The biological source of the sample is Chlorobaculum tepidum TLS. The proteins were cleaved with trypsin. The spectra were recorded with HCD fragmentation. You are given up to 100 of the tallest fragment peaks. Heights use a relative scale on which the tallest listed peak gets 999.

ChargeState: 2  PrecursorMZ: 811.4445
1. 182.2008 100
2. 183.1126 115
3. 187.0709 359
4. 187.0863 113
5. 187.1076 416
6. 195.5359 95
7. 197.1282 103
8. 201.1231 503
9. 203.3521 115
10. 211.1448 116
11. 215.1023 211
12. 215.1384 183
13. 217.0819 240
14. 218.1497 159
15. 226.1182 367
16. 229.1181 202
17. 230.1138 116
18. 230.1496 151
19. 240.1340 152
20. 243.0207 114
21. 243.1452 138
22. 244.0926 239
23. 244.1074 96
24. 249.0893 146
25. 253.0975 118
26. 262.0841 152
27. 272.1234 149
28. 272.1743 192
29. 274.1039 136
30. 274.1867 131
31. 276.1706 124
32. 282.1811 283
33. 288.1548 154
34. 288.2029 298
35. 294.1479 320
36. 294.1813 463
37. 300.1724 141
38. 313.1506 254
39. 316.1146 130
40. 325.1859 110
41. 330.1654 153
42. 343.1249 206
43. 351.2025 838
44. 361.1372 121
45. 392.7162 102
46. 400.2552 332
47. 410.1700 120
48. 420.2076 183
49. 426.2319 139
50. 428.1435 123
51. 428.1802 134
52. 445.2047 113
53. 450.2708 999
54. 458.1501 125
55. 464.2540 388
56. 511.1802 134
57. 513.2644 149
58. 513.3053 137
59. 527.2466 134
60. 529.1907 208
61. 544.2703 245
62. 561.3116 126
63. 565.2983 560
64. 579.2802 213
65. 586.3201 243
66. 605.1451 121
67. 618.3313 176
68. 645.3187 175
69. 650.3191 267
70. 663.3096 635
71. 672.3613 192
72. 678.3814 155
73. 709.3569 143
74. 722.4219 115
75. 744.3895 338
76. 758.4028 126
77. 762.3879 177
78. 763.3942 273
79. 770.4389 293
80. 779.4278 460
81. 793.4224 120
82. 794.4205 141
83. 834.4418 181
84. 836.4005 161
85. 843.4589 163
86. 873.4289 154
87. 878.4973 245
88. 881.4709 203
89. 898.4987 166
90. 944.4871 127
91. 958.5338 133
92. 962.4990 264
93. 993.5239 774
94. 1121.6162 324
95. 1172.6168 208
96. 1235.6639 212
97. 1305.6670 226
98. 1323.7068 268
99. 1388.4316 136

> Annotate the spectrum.
ion	m/z
y2 +FK	294.1813
y3 +G	351.2025
y4 +V	450.2708
y5 +D	565.2983
y6 +I	678.3814
y7 +T	779.4278
y8 +V	878.4973
y9 +D	993.5239
y10 +K	1121.6162
y10^2+	561.3116
y11 +N	1235.6639
y11^2+	618.3313
b2 +VS	187.1076
b7	744.3895
b8 +V	843.4589
b11 +TID	1172.6168
y2-H2O	276.1706
y12-NH3	1305.6670
b3-H2O	282.1811
int. DVG	272.1234
int. SIS	288.1548
int. TID	330.1654
int. SNKD	445.2047

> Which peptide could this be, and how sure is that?
* VSISNKDVTIDVGFK [0.99]